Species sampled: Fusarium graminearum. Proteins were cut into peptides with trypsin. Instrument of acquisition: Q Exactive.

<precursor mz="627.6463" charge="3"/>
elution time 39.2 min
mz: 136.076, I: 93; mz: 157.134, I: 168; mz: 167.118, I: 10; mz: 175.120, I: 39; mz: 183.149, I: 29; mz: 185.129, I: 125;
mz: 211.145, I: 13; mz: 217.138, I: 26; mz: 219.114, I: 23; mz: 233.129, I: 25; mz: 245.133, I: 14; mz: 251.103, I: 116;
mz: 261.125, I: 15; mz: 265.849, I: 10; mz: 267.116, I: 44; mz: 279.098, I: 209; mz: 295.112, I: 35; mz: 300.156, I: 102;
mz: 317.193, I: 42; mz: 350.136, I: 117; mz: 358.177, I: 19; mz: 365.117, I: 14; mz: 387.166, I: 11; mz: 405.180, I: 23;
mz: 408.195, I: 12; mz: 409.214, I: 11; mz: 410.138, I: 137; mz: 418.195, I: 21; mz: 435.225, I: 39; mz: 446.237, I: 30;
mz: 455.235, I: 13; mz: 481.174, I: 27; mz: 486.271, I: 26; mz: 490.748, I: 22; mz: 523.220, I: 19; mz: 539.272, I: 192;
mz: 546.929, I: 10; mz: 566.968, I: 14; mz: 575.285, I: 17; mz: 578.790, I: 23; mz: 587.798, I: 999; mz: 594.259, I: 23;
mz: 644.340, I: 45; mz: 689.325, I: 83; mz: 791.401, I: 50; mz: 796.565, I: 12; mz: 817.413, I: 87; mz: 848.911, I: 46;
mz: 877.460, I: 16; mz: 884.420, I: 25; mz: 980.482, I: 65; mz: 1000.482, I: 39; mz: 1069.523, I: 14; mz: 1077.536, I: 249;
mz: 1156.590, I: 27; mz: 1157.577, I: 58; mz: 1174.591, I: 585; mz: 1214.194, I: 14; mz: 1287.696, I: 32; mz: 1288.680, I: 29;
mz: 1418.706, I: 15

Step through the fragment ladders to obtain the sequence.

Precursor m/z 627.6463 at 3+ works out to 1879.917 Da neutral mass.

The y ladder begins at 19.018 (water plus a proton) and is read from the C-terminus:
y1 175.120: +156.102 = R
y3 317.193: +142.073 = maybe A + A
y4 446.237: +129.044 = E
y5 575.285: +129.048 = E
y6 689.325: +114.040 = N
y7 817.413: +128.088 = K
y8 980.482: +163.069 = Y
y9 1077.536: +97.054 = P
y10 1174.591: +97.055 = P
y12 1418.706: +244.115 = maybe F + P, or L/I + M; order not shown
Spacing between the final y ion and MH+: 462.22 = a gap (residues unknown)

Start at 1.007 (a proton) and follow the b series from the N-terminus:
b2 185.129: +184.122 = maybe A + L/I; order not shown
b3 300.156: +115.027 = D
b5 594.259: +294.103 = maybe F + M(+15.99), or M + Y; order not shown

The complement of y 1418.706 lies 163.07 from b 300.156: Y
The complement of y 1418.706 lies 131.03 from b 594.259: M
The complement of y 1174.591 lies 113.08 from b 594.259: L/I

Partial sequence: (184.122 Da)DYMLPPYKNEE(142.073 Da)R. Each L may be isoleucine.

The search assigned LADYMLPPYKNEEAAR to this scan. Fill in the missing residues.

184.122: LA, 184.121 by calculation
142.073: AA, 142.074 by calculation
Peptide mass: 1879.914 Da (calculated).

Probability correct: 99%
Assigned peaks: 587.798: y10²⁺, 1174.591: y10, 1077.536: y9, 279.098: int. DY, 539.272: y9²⁺, 157.134: a2, 410.138: int. DYM, 185.129: b2, 350.136: int. ADY, 251.103: int. DY-CO, 300.156: b3, 136.076: Imm-Y, 817.413: y7, 689.325: y6, 980.482: y8, 1157.577: y10-NH3, 791.401: y13²⁺, 848.911: y14²⁺, 644.340: y11²⁺, 267.116: int. YM-CO, 317.193: y3, 175.120: y1, 295.112: int. YM, 446.237: y4, 183.149: int. LP-CO, 481.174: int. ADYM, 1156.590: y10-H2O, 486.271: int. PPYK, 217.138: int. ML-CO, 884.420: y15²⁺, 233.129: int. PY-CO, 578.790: y10-H2O²⁺, 594.259: b5, 490.748: y8²⁺, 358.177: int. PPY, 523.220: int. DYML, 575.285: y5, 1418.706: y12, 261.125: int. PY, 245.133: int. ML, 211.145: int. LP, 408.195: int. YML, 409.214: y7²⁺, 167.118: b2-H2O